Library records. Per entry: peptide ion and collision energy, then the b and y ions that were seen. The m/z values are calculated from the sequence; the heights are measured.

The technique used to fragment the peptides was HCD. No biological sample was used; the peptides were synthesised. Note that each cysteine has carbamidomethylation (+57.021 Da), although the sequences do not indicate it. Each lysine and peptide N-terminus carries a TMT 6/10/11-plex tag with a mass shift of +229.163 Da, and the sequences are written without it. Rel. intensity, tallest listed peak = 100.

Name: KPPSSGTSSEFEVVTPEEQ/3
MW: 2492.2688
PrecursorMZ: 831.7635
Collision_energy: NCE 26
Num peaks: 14
147.076 13 y1+
276.119 11 y2+
502.214 78 y4+
587.428 12 b1+
603.262 26 y5+
644.369 3 b9++
708.890 19 b10++
782.425 16 b11++
846.946 87 b12++
896.480 100 b13++
946.014 79 b14++
996.538 61 b15++
1109.586 3 b17++
1174.107 4 b18++

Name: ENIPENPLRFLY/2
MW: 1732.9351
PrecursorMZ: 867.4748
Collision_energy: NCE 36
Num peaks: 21
182.081 2 y1+
295.165 3 y2+
359.213 36 b1+
473.256 100 b2+
586.340 95 b3+
598.335 7 y4+
646.862 37 b9++
683.393 3 b4+
711.419 2 y5+
720.396 14 b10++
776.938 17 b11++
808.472 26 y6+
812.435 33 b5+
922.515 39 y7+
926.478 63 b6+
1023.531 3 b7+
1051.557 5 y8+
1136.615 6 b8+
1148.610 100 y9+
1261.694 12 y10+
1375.737 25 y11+

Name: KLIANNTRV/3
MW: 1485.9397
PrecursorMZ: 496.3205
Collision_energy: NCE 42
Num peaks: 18
118.086 7 y1+
274.187 10 y2+
294.218 86 b1++
350.760 100 b2++
375.235 7 y3+
407.302 90 b3++
442.820 62 b4++
489.278 7 y4+
499.842 90 b5++
556.863 52 b6++
587.428 10 b1+
603.321 14 y5+
607.387 24 b7++
674.358 34 y6+
700.512 3 b2+
787.442 17 y7+
813.596 3 b3+
900.526 17 y8+

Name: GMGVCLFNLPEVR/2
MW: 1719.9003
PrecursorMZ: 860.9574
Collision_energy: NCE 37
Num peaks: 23
175.119 76 y1+
274.187 100 y2+
287.192 36 b1+
403.230 3 y3+
418.232 28 b2+
475.254 41 b3+
500.283 50 y4+
574.322 42 b4+
613.367 16 y5+
727.410 14 y6+
734.353 60 b5+
847.437 54 b6+
874.478 23 y7+
987.562 17 y8+
994.505 36 b7+
1108.548 81 b8+
1147.593 35 y9+
1221.632 40 b9+
1246.661 9 y10+
1303.683 32 y11+
1434.723 13 y12+
1447.728 13 b11+
1546.796 15 b12+

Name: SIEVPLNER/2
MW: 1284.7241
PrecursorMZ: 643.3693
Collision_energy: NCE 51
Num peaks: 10
175.119 46 y1+
304.162 6 y2+
317.202 48 b1+
418.204 5 y3+
430.286 33 b2+
559.329 100 b3+
628.341 9 y5+
658.397 19 b4+
727.410 3 y6+
755.450 1 b5+

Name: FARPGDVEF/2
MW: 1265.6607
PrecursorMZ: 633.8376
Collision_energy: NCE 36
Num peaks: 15
166.086 9 y1+
377.239 9 b1+
379.729 2 b5++
437.243 100 b6++
448.276 7 b2+
486.777 5 b7++
551.298 26 b8++
604.377 5 b3+
663.298 12 y6+
758.451 1 b5+
819.400 2 y7+
873.478 12 b6+
890.437 13 y8+
972.546 2 b7+
1101.589 2 b8+